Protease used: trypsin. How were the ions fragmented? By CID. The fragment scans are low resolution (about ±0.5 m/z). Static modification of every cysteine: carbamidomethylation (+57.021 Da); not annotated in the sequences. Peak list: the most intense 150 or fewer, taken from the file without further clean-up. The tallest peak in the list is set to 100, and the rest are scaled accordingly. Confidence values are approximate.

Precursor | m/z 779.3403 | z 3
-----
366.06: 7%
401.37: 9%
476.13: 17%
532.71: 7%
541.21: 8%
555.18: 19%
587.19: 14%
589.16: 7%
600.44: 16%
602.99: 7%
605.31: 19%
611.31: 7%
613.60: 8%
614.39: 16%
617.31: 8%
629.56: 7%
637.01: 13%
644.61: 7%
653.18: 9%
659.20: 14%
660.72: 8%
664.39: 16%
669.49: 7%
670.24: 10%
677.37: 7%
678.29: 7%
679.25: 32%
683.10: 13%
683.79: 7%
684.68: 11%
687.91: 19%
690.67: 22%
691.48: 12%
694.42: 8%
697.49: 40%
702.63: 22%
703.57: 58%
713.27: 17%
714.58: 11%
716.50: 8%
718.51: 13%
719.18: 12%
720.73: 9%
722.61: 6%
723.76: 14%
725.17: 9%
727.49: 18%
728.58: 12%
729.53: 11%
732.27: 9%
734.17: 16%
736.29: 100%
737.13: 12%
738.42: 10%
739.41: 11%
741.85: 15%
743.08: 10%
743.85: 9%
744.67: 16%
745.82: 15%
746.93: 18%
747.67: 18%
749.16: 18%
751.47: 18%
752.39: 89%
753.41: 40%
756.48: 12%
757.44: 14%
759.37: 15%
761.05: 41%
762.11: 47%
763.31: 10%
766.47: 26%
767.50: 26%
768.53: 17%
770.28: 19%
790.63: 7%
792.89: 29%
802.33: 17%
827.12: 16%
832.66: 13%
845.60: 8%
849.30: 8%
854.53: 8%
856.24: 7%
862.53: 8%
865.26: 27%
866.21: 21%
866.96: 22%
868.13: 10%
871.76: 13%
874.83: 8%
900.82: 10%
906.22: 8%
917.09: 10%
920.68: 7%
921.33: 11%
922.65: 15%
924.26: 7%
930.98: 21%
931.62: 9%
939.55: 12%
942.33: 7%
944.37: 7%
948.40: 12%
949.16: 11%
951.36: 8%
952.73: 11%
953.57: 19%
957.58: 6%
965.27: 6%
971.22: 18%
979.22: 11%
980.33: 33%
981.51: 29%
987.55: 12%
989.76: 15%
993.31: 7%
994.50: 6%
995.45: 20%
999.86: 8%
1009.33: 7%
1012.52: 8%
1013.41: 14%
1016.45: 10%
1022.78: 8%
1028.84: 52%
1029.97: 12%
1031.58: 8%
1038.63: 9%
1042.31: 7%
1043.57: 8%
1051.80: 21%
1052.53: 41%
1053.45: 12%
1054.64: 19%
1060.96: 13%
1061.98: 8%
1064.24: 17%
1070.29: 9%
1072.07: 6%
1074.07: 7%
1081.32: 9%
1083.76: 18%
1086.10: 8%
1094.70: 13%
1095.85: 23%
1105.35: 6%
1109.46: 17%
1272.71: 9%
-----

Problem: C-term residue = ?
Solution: K (lysine).

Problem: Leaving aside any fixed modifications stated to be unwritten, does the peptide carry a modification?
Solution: No.

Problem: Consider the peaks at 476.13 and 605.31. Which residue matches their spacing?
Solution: The residue matching the gap of 129.18 is glutamate (E), residue mass 129.04.

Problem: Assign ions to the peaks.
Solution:
* 476.13 = y_4
* 605.31 = y_5 +E
* 752.39 = y_6 +F
* 865.26 = y_7 +I
* 980.33 = y_8 +D
* 1109.46 = y_9 +E
* 555.18 = y_9++
* 637.01 = y_10++ +Y
* 802.33 = b_6
* 1064.24 = b_8 +DF
* 532.71 = b_8++
* 614.39 = b_9++ +Y
* 679.25 = b_10++ +E
* 736.29 = b_11++ +D
* 792.89 = b_12++ +I
* 930.98 = b_14++ +FE
* 995.45 = b_15++ +E
* 753.41 = y_6 isotope

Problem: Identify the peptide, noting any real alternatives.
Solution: MQEHFEDFYEDIFEELSK 0.99

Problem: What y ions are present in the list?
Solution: y4, y5, y6, y7, y8, y9 and y10.

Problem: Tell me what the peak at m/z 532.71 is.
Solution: The signal at m/z 532.71 corresponds to b_8++, namely the first 8 residues (MQEHFEDF), charge 2+.

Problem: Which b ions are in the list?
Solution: b6, b8, b9, b10, b11, b12, b14 and b15.